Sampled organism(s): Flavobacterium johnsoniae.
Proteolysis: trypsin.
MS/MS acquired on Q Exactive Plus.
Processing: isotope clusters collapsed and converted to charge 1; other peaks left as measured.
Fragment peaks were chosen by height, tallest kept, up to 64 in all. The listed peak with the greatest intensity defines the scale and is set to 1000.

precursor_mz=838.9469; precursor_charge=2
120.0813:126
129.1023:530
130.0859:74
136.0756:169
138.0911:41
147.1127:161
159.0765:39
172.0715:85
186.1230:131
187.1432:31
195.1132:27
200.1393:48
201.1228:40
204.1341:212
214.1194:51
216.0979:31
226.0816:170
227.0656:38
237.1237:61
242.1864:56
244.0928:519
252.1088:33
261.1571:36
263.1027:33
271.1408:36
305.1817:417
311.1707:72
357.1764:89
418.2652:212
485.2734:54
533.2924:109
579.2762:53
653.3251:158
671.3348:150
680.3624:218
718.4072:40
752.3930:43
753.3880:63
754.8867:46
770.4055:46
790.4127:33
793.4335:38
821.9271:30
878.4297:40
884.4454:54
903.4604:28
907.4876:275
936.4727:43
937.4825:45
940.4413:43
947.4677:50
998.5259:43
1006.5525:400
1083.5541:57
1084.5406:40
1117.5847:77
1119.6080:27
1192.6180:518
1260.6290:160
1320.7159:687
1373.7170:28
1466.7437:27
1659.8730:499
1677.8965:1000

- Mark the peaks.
  120.0813 imm. F, 129.1023 y1-H2O, 130.0859 y1-NH3, 147.1127 y1, 159.0765 int TG, 186.1230 y2-H2O, 204.1341 y2, 214.1194 int VN, 216.0979 a2, 226.0816 b2-H2O, 227.0656 b2-NH3, 242.1864 int IK, 244.0928 b2, 261.1571 int IF, 263.1027 int FD, 305.1817 y3, 357.1764 b3, 418.2652 y4, 485.2734 b4, 533.2924 y5, 653.3251 b5-H2O, 671.3348 b5, 680.3624 y6, 752.3930 b6-H2O, 770.4055 b6, 884.4454 b7, 907.4876 y8, 1006.5525 y9, 1192.6180 y10, 1320.7159 y11

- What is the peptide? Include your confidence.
  ENIKE[Carbamidomethyl]VNIFDITGK (prob. 0.90)

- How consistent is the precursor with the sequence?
  Calc. m/z 838.9463, error +0.7 ppm.